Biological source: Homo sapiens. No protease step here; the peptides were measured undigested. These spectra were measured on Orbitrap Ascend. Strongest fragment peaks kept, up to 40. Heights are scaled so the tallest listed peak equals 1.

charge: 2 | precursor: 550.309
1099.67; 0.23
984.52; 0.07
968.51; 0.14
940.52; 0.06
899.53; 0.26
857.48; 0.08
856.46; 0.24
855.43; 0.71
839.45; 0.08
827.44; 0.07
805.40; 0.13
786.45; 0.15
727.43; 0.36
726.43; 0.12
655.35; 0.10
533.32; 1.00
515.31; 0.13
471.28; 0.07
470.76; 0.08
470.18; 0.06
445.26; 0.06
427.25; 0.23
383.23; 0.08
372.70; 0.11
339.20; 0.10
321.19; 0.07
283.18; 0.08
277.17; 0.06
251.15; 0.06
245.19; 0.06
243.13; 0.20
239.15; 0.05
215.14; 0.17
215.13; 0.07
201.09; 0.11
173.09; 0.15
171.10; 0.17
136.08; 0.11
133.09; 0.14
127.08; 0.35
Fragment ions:
245.19	y2 +IL
786.45	y6
899.53	y7 +L
201.09	b2 +AE
855.43	b7
968.51	b8 +I
173.09	a2
827.44	a7
940.52	a8
Sequence: AELERQQIL (99%)
Elemental formula: C47H82N14O16 | Calculated monoisotopic mass: 1098.6033 Da | Matched intensity: 26% | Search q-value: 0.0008 | Protein: LIM domain only protein 7 (LMO7, Q8WWI1) | Protein positions: 1463-1471 | Measured neutral mass: 1098.603 Da | Order not fixed by the main ion series: A1-E2, E4-Q7